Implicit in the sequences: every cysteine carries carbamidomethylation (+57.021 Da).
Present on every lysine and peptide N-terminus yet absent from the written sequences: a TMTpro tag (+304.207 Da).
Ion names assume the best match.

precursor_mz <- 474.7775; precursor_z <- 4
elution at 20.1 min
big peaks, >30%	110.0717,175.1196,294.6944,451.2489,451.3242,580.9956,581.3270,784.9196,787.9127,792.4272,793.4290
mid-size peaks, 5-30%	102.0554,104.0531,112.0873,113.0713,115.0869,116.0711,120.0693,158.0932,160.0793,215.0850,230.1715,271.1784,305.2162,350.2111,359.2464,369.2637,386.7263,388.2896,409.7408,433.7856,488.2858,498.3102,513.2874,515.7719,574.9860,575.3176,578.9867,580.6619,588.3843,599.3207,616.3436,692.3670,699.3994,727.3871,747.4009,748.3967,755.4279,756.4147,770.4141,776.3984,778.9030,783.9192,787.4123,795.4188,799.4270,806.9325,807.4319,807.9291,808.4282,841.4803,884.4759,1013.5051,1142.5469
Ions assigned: 102.0554 (immonium E) | 112.0873 (immonium R-NH3) | 158.0932 (y1-NH3) | 175.1196 (y1) | 271.1784 (y2-NH3) | 305.2162 (cleaved tag) | 359.2464 (y3) | 369.2637 (b1²⁺) | 386.7263 (y6²⁺) | 433.7856 (b2²⁺) | 451.2489 (y7²⁺) | 488.2858 (y4) | 498.3102 (b3²⁺) | 513.2874 (b7³⁺) | 515.7719 (y8²⁺) | 599.3207 (y5-NH3) | 616.3436 (y5) | 755.4279 (y6-NH3) | 1013.5051 (y8-NH3) | 1142.5469 (y9-NH3)
Top candidate: KEEERQEALR - 0.99
Precursor error: +4.6 ppm
Share of listed intensity explained: 29%
Bond coverage: 8 of 9
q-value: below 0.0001
Precursor neutral mass: 1895.081 Da

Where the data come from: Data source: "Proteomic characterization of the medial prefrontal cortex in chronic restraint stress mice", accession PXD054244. Source organism: Mus musculus. Recorded for this sample: material: medial prefrontal cortex. Cleaved with trypsin. The mass spectrometer was Orbitrap Fusion Lumos.